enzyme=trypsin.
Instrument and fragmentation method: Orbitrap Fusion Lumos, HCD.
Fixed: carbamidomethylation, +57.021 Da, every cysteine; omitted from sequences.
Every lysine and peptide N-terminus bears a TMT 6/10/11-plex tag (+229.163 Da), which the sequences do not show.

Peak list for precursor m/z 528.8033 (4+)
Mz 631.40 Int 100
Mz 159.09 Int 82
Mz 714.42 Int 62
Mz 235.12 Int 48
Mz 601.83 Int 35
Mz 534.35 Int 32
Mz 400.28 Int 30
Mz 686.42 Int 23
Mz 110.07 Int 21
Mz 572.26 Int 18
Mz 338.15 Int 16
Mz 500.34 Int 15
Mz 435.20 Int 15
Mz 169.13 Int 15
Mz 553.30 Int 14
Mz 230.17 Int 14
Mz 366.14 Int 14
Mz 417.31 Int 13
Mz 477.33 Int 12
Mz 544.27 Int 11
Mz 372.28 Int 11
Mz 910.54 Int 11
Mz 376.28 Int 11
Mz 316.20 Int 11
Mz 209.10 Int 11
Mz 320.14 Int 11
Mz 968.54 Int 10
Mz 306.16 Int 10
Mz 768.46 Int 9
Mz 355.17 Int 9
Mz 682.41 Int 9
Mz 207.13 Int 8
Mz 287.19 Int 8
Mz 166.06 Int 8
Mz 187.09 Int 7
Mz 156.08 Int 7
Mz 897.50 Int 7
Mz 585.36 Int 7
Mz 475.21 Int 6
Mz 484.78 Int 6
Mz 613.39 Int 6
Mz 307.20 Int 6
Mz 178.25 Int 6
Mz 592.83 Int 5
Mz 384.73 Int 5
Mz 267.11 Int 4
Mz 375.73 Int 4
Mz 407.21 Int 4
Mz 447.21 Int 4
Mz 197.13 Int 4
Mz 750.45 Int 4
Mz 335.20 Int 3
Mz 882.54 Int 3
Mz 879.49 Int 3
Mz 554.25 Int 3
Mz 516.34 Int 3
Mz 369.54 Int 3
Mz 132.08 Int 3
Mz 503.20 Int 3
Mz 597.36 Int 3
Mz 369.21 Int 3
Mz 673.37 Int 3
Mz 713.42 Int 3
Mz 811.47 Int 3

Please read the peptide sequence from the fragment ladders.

Precursor (4+) at m/z 528.8033: neutral mass 2111.184 Da.

y-ion ladder, read starting at the C-terminus, from H2O plus a proton (19.018):
y1 376.28: +357.26 = K(+229.16)
y2 477.33: +101.05 = T
y3 534.35: +57.02 = G
y4 631.40: +97.05 = P
y5 768.46: +137.06 = H
y6 897.50: +129.04 = E
y7 968.54: +71.04 = A
Interval from the last y ion to the full peptide (MH+): 1143.65 = residues not identified by this step

b ladder, read from the N-terminal end, beginning with a proton (1.007):
b1 287.19: +286.18 = G with the terminal +229.16
b2 400.28: +113.09 = L/I
b4 714.42: +314.14 = a gap that fits Q + W (order open)
b5 811.47: +97.05 = P
b6 910.54: +99.07 = V

Between the cleavages of b 910.54 and y 968.54, by the precursor mass: 234.12 = a gap that fits A + Y, or F + S, or H + P (order open)

Sequence with mass gaps: GL[314.14]PV[234.12]AEHPGTK. Leu and Ile weigh the same, so both are written L.

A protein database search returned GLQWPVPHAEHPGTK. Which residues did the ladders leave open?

314.14 Da is QW, whose residues add up to 314.138.
234.12 Da is PH, whose residues add up to 234.112.
Calculated mass 2111.168 Da; observed 2111.184 Da.

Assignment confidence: almost certain
Peak annotations: H immonium at 110.07, W immonium at 159.09, int PV-28 at 169.13, int PV at 197.13, int PH-28 at 207.13, int HA at 209.10, whole tag at 230.17, int PH at 235.12, int EH at 267.11, b1 at 287.19, int PHA at 306.16, y4-18^2+ at 307.20, y4^2+ at 316.20, int HAE-18 at 320.14, int HAE at 338.15, y8^3+ at 369.21, y8^3+ isotope at 369.54, a2 at 372.28, y5-18^2+ at 375.73, y1 at 376.28, y5^2+ at 384.73, b2 at 400.28, int PHAE at 435.20, int HAEH at 475.21, y2 at 477.33, y7^2+ at 484.78, a3 at 500.34, y3-18 at 516.34, y3 at 534.35, y8^2+ at 553.30, int PHAEH at 572.26, y9-18^2+ at 592.83, y9^2+ at 601.83, y4-18 at 613.39, y4 at 631.40, a4 at 686.42, b4 at 714.42, y5-18 at 750.45, y5 at 768.46, b5 at 811.47, y6-18 at 879.49, a6 at 882.54, y6 at 897.50, b6 at 910.54, y7 at 968.54